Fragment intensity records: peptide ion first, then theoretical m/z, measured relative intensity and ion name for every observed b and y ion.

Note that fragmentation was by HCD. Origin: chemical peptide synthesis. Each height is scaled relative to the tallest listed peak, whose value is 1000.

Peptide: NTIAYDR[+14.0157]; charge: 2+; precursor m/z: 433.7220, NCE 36
1. 189.135|690 y1
2. 216.098|210 b2
3. 304.162|80 y2
4. 329.182|30 b3
5. 467.225|270 y3
6. 538.262|1000 y4
7. 651.346|400 y5
8. 752.394|20 y6

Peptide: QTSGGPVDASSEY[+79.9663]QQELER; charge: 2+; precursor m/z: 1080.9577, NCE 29
1. 175.119|320 y1
2. 230.114|210 b2
3. 304.162|340 y2
4. 317.146|70 b3
5. 374.167|60 b4
6. 417.246|420 y3
7. 431.188|150 b5
8. 546.288|330 y4
9. 627.310|120 b7
10. 674.347|250 y5
11. 742.337|180 b8
12. 802.405|300 y6
13. 813.374|80 b9
14. 865.867|530 y14++
15. 894.378|240 y15++
16. 900.406|60 b10
17. 922.889|150 y16++
18. 966.405|280 y17++
19. 1045.435|490 y7
20. 1174.478|260 y8
21. 1261.510|800 y9
22. 1348.542|1000 y10
23. 1419.579|690 y11
24. 1534.606|960 y12
25. 1633.674|70 y13
26. 1730.727|170 y14
27. 1787.748|60 y15
28. 1844.770|60 y16
29. 1931.802|30 y17

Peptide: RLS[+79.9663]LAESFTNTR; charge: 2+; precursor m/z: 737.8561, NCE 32
1. 175.119|720 y1
2. 270.192|720 b2
3. 276.167|210 y2
4. 390.210|110 y3
5. 491.257|110 y4
6. 550.275|100 b4
7. 621.312|150 b5
8. 638.326|140 y5
9. 725.358|900 y6
10. 750.355|240 b6
11. 854.400|480 y7
12. 925.437|880 y8
13. 1038.521|1000 y9
14. 1205.520|130 y10

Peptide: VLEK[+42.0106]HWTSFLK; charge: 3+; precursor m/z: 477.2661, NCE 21
1. 147.113|20 y1
2. 213.160|160 b2
3. 325.187|10 b5++
4. 459.745|30 y7++
5. 494.297|20 y4
6. 544.798|110 y8++
7. 595.345|30 y5
8. 609.319|1000 y9++
9. 665.861|800 y10++
10. 781.424|40 y6
11. 918.483|30 y7

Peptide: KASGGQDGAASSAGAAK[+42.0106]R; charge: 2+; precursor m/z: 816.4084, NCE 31
1. 175.119|200 y1
2. 200.139|60 b2
3. 287.171|80 b3
4. 416.262|150 y3
5. 487.299|40 y4
6. 529.273|140 b6
7. 544.320|220 y5
8. 615.357|230 y6
9. 644.300|560 b7
10. 701.321|40 b8
11. 702.389|270 y7
12. 716.842|130 y16++
13. 752.361|50 y17++
14. 772.358|160 b9
15. 789.421|620 y8
16. 843.396|140 b10
17. 860.458|660 y9
18. 931.496|180 y10
19. 988.517|1000 y11
20. 1088.497|50 b13
21. 1103.544|440 y12
22. 1231.603|60 y13
23. 1288.624|190 y14
24. 1345.646|240 y15
25. 1432.677|330 y16
26. 1503.715|280 y17

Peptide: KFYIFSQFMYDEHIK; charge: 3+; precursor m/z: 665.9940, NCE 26
1. 147.113|230 y1
2. 260.197|60 y2
3. 402.698|170 y6++
4. 526.298|90 y4
5. 541.752|80 y8++
6. 552.318|260 b4
7. 641.325|390 y5
8. 649.298|90 y10++
9. 699.386|220 b5
10. 722.832|80 y11++
11. 786.419|170 b6
12. 804.389|1000 y6
13. 860.906|80 y13++
14. 868.893|90 b13++
15. 914.477|710 b7
16. 935.429|690 y7
17. 1061.546|300 b8
18. 1082.498|370 y8

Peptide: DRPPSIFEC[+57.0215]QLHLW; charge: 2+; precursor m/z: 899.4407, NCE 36
1. 205.097|250 y1
2. 272.135|490 b2
3. 318.181|190 y2
4. 455.240|480 y3
5. 471.738|240 b8++
6. 551.753|230 b9++
7. 553.273|90 b5
8. 615.782|270 b10++
9. 666.357|480 b6
10. 672.324|180 b11++
11. 740.854|370 b12++
12. 797.396|110 b13++
13. 813.425|410 b7
14. 942.468|830 b8
15. 985.456|110 y7
16. 1102.499|330 b9
17. 1230.557|950 b10
18. 1343.641|1000 b11

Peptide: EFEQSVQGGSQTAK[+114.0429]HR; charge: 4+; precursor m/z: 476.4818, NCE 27
1. 175.119|90 y1
2. 277.118|60 b2
3. 312.178|100 y2
4. 313.180|40 y4++
5. 333.509|20 y8+++
6. 352.516|20 y9+++
7. 363.704|30 y5++
8. 395.202|50 y10+++
9. 406.161|40 b3
10. 427.733|40 y6++
11. 428.225|30 y11+++
12. 471.249|100 y7++
13. 499.760|180 y8++
14. 528.271|1000 y9++
15. 534.219|30 b4
16. 592.300|630 y10++
17. 621.251|240 b5
18. 625.353|110 y4
19. 641.834|40 y11++
20. 685.350|50 y12++
21. 720.320|20 b6
22. 726.401|150 y5
23. 854.459|20 y6
24. 998.513|10 y8

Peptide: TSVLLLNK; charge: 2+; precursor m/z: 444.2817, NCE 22
1. 147.113|40 y1
2. 189.087|650 b2
3. 261.156|120 y2
4. 288.155|190 b3
5. 350.242|170 y6++
6. 374.240|220 y3
7. 393.758|40 y7++
8. 401.239|120 b4
9. 487.324|440 y4
10. 514.324|50 b5
11. 600.408|950 y5
12. 627.408|20 b6
13. 699.476|1000 y6
14. 786.508|220 y7

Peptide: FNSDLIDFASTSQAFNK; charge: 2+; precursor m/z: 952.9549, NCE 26
1. 147.113|90 y1
2. 261.156|120 y2
3. 262.119|230 b2
4. 349.151|130 b3
5. 408.224|130 y3
6. 464.178|140 b4
7. 577.262|260 b5
8. 690.346|70 b6
9. 694.352|220 y6
10. 795.400|110 y7
11. 882.432|330 y8
12. 952.441|450 b8
13. 953.469|560 y9
14. 1100.537|290 y10
15. 1215.564|1000 y11
16. 1328.648|500 y12
17. 1556.759|110 y14
18. 1643.791|130 y15
19. 1644.754|80 b15

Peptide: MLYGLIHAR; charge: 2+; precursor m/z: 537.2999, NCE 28
1. 175.119|140 y1
2. 245.132|380 b2
3. 246.156|40 y2
4. 305.195|20 y5++
5. 333.706|30 y6++
6. 383.215|150 y3
7. 408.195|40 b3
8. 415.238|520 y7++
9. 465.217|50 b4
10. 471.780|170 y8++
11. 496.299|200 y4
12. 578.301|40 b5
13. 609.383|80 y5
14. 666.405|510 y6
15. 691.385|20 b6
16. 828.444|10 b7
17. 829.468|1000 y7
18. 942.552|130 y8

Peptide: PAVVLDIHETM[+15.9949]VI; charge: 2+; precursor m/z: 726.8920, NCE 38
1. 132.102|30 y1
2. 169.097|1000 b2
3. 231.170|30 y2
4. 268.166|560 b3
5. 367.234|130 b4
6. 423.248|30 b8++
7. 479.253|70 y4
8. 480.318|10 b5
9. 487.769|30 b9++
10. 538.293|30 b10++
11. 595.345|80 b6
12. 608.296|70 y5
13. 745.355|70 y6
14. 845.488|10 b8
15. 858.439|30 y7
16. 973.466|20 y8
17. 974.531|10 b9
18. 1086.550|20 y9
19. 1185.618|20 y10

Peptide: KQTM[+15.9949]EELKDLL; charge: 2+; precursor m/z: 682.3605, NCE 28
1. 132.102|60 y1
2. 245.186|120 y2
3. 257.161|60 b2
4. 358.208|90 b3
5. 488.308|140 y4
6. 505.244|30 b4
7. 560.271|1000 b9++
8. 601.392|70 y5
9. 616.813|700 b10++
10. 634.286|40 b5
11. 763.329|100 b6
12. 876.413|310 b7
13. 1004.508|100 b8
14. 1107.560|110 y9
15. 1119.535|80 b9
16. 1235.619|70 y10

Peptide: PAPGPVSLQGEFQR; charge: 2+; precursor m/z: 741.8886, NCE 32
1. 169.097|120 b2
2. 175.119|70 y1
3. 266.150|20 b3
4. 303.178|10 y2
5. 323.171|30 b4
6. 420.224|20 b5
7. 450.246|60 y3
8. 579.289|20 y4
9. 580.807|250 y10++
10. 609.317|80 y11++
11. 636.310|200 y5
12. 657.844|1000 y12++
13. 693.362|110 y13++
14. 764.369|230 y6
15. 877.453|170 y7
16. 964.485|490 y8
17. 1063.553|80 y9
18. 1160.606|150 y10
19. 1217.627|220 y11
20. 1314.680|160 y12
21. 1385.717|20 y13